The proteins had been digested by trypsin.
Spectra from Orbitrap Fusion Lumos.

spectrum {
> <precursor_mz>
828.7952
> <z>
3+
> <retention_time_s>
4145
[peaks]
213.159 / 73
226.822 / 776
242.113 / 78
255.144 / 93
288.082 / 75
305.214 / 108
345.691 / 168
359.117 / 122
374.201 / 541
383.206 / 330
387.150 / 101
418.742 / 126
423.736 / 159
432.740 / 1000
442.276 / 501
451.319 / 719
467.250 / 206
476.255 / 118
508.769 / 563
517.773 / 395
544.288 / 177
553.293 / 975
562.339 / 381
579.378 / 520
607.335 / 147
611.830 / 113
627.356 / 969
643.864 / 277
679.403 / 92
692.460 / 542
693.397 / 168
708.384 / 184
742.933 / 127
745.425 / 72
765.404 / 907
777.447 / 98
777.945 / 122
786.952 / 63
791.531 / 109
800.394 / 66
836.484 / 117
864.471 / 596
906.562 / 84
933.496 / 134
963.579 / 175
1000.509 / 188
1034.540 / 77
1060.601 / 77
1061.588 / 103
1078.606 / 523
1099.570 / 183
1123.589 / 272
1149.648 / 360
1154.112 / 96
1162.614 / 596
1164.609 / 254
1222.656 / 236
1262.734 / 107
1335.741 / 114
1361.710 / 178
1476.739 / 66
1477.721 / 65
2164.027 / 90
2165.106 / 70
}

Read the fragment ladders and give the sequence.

With a charge of 3+, the precursor at m/z 828.7952 amounts to 2483.364 Da as a neutral molecule.

y-ion series, C-terminus onward, starting at 19.018 (water plus a proton):
y1 451.319: +432.301 = K(+304.21)
y2 579.378: +128.059 = Q
y3 692.460: +113.082 = L/I
y4 791.531: +99.071 = V
y5 906.562: +115.031 = D
y6 963.579: +57.017 = G
y7 1078.606: +115.027 = possibly D
y8 1149.648: +71.042 = A
y9 1262.734: +113.086 = L/I
From: last y ion; to: whole peptide (MH+); difference: 1221.64 = an unresolved gap

b series read N-terminus first; origin at a proton (1.007):
b ion 607.335: +606.328 = an unresolved gap
b ion 708.384: +101.049 = T
b ion 765.404: +57.020 = G
b ion 864.471: +99.067 = V
b ion 1123.589: +259.118 = a gap that fits C + R, or M + Q (order open)
b ion 1222.656: +99.067 = V
b ion 1335.741: +113.085 = L/I

These steps get as far as <606.328>TGV<259.118>VLA<115.027>GDVLQK[+304.2071], leaving the gaps open. L stands for leucine or isoleucine, which have the same mass.

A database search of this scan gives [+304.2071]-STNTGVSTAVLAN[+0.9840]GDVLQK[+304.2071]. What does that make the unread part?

606.328 Da is [+304.2071]-STN, whose residues add up to 606.330.
259.118 Da is STA, whose residues add up to 259.117.
115.027 Da is N[+0.9840], whose residues add up to 115.027.
Peptide mass: 2483.373 Da (calculated).

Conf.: very high
Peak identities:
765.404  b5
451.319  y1
864.471  b6
692.460  y3
1078.606  y7
579.378  y2
1149.648  y8
1123.589  b9
1222.656  b10
708.384  b4
963.579  y6
607.335  b3
933.496  b7-H2O
359.117  int(AN[+0.9840]GD)
836.484  a6
1335.741  b11
791.531  y4
305.214  intact tag
1262.734  y9
1061.588  y7-NH3
387.150  int(N[+0.9840]GDV)
906.562  y5
1034.540  b8-H2O
1060.601  y7-H2O
288.082  int(N[+0.9840]GD)